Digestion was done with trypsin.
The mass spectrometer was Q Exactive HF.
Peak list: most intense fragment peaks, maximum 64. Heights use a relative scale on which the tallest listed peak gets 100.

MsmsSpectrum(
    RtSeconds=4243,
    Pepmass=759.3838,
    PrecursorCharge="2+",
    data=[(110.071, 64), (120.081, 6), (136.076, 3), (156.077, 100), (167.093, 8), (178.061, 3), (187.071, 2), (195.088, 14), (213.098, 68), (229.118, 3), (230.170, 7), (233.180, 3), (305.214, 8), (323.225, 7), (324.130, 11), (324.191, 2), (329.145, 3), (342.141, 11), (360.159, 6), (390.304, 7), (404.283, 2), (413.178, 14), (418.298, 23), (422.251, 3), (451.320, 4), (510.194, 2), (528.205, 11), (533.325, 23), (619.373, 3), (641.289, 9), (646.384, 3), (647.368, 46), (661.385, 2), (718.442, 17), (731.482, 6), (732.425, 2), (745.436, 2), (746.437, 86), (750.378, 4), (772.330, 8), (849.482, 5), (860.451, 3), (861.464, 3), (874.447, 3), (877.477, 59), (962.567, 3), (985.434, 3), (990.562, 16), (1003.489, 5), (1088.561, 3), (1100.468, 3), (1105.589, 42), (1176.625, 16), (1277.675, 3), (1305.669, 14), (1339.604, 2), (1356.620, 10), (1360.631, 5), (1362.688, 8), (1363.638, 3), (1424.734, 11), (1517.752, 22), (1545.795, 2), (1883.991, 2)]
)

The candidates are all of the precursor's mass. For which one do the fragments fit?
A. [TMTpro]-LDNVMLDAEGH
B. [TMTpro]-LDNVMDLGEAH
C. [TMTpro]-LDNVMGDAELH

[TMTpro]-LDNVMLDAEGH (A). Match counts for b and y ions: 19 for A, 13 for B and 11 for C.

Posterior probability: 0.99
Fragment assignments:
  156.077 y1
  746.437 b4
  213.098 y2
  110.071 imm(H)
  877.477 b5
  647.368 b3
  1105.589 b7
  533.325 b2
  418.298 b1
  1517.752 precursor
  718.442 a4
  1176.625 b8
  990.562 b6
  413.178 y4
  1305.669 b9
  195.088 y2-H2O
  528.205 y5
  342.141 y3
  324.130 y3-H2O
  641.289 y6
  772.330 y7
  1362.688 b10
  305.214 tag ion
  390.304 a1
  360.159 internal MLD
  849.482 a5
  750.378 precursor-H2O++
  962.567 a6
  985.434 y9
  229.118 internal LD
  619.373 a3
  1277.675 a9
  1100.468 y10
  329.145 internal DNV
  1088.561 b7-NH3
  860.451 b5-NH3
  187.071 internal DA
  510.194 y5-H2O